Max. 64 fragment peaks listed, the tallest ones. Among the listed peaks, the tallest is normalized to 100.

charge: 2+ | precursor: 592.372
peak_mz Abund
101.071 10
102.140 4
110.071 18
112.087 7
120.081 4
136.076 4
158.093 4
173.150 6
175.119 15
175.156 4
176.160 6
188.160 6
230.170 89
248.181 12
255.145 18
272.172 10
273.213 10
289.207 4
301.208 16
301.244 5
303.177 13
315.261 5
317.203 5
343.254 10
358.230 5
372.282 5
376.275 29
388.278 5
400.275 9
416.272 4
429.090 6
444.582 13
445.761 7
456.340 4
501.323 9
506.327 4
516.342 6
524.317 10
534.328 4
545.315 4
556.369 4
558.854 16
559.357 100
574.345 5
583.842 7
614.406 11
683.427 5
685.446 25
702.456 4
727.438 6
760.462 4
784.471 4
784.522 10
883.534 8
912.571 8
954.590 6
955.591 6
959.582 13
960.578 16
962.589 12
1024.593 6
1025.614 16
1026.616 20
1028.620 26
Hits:
1. [+229.1629]-AVTLAVQPR: 99%
Modified residues: a TMT 6/10/11-plex tag on the N-terminus | Molecular formula: C50[13C]4H95N14[15N]O14 | Calculated mass: 1182.7287 Da | Cleavages seen: 8 of 8 | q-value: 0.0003 | Precursor neutral mass: 1182.729 Da | Order taken from the database: none
Peak annotations:
intact tag: 230.170
b(5): 685.446
y(2)-NH3: 255.145
b(1): 301.208
y(1): 175.119
b(4): 614.406
y(2): 272.172
a(1): 273.213
b(6): 784.522
imm(Q): 101.071
b(3): 501.323
b(2): 400.275
y(8): 883.534
b(7): 912.571
imm(R-NH3): 112.087
a(2): 372.282
y(6): 683.427
y(7): 784.471
y(1)-NH3: 158.093

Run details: This sample is of Rattus norvegicus origin. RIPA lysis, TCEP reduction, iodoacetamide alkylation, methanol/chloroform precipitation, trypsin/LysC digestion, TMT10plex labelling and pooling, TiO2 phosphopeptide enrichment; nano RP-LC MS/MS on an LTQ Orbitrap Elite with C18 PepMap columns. Sample details: strain: INS-1E; material: cell lysate; medium: Krebs-Ringer bicarbonate HEPES buffer; multiplexed conditions: high glucose 16.7 mM and low glucose 2.5 mM at 5, 30 and 60 min. Protease: trypsin. Source instrument: LTQ Orbitrap Elite.